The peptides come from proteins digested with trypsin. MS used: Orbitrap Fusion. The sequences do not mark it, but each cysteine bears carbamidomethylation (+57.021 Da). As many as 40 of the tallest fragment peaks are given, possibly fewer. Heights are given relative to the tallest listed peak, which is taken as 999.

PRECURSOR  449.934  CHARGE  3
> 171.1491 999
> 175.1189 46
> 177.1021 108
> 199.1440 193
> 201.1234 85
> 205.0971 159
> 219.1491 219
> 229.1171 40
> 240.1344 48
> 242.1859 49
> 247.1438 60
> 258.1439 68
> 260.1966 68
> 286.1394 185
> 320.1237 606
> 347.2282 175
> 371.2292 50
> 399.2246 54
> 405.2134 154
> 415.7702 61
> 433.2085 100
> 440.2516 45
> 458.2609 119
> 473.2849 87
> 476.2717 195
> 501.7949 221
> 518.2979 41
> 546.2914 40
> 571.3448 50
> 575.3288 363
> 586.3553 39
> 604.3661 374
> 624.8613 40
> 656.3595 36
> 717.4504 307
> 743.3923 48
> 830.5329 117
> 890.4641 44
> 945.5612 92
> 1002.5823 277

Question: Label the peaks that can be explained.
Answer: 171.1491 (a2), 177.1021 (internal FG-CO), 199.1440 (b2), 201.1234 (internal SL), 205.0971 (internal FG), 219.1491 (internal VF-CO), 229.1171 (internal DL), 240.1344 (internal KE-H2O), 242.1859 (y2-H2O), 247.1438 (internal VF), 258.1439 (internal KE), 260.1966 (y2), 286.1394 (internal GDL), 320.1237 (internal FGD), 347.2282 (y3), 371.2292 (internal IKE), 399.2246 (internal GDLI), 415.7702 (y7++), 433.2085 (internal FGDL), 458.2609 (y4-H2O), 473.2849 (y8++), 476.2717 (y4), 501.7949 (y9++), 575.3288 (y10++), 586.3553 (y5-H2O), 604.3661 (y5), 624.8613 (y11++), 717.4504 (y6), 830.5329 (y7), 945.5612 (y8), 1002.5823 (y9)

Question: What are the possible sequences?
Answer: VVFGDLIKESLK - 0.99